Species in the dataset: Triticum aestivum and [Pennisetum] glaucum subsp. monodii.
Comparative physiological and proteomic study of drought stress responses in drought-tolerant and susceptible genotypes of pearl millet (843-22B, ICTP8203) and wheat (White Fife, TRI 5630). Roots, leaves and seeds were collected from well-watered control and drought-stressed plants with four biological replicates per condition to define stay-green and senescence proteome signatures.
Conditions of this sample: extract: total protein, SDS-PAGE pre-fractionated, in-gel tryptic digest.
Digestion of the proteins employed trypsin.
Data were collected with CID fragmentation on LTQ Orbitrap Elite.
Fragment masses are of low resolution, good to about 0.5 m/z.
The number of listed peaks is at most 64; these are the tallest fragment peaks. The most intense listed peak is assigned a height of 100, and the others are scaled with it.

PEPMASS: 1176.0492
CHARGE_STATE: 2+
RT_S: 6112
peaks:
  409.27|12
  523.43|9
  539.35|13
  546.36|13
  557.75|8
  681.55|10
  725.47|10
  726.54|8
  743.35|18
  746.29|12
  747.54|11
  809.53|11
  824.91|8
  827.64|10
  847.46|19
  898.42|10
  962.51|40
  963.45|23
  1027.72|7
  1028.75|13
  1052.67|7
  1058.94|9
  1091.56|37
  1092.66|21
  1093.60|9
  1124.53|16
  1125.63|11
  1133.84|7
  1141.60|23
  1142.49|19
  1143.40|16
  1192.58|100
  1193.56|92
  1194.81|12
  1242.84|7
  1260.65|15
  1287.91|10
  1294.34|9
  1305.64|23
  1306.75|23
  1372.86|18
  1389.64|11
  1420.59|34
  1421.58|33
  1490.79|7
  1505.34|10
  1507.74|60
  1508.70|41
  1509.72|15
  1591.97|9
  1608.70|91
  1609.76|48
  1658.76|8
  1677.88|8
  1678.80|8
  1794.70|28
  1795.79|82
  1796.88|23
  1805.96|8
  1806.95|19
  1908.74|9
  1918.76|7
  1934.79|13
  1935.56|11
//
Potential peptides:
#1 DNLTLWTSDITEDTAEEEIR | 0.99
Modifications: none
Formula: C99H155N25O41
Calculated monoisotopic mass: 2350.0812 Da
Bonds covered: 12 of 19
Neutral mass: 2350.084 Da
Marked peaks: 546.36 y4; 746.29 y6; 847.46 y7; 962.51 y8; 1091.56 y9; 1192.58 y10; 1305.64 y11; 1420.59 y12; 1507.74 y13; 1608.70 y14; 1794.70 y15; 743.35 b6; 1260.65 b11; 1389.64 b12; 1805.96 b16; 1934.79 b17; 1490.79 y13-17; 1052.67 y18-18^2+; 539.35 b5-18; 725.47 b6-18; 1141.60 b10-18; 1658.76 b15-18; 963.45 y8 isotope; 1092.66 y9 isotope; 1142.49 b10-18 isotope; 1193.56 y10 isotope; 1306.75 y11 isotope; 1421.58 y12 isotope; 1508.70 y13 isotope; 1609.76 y14 isotope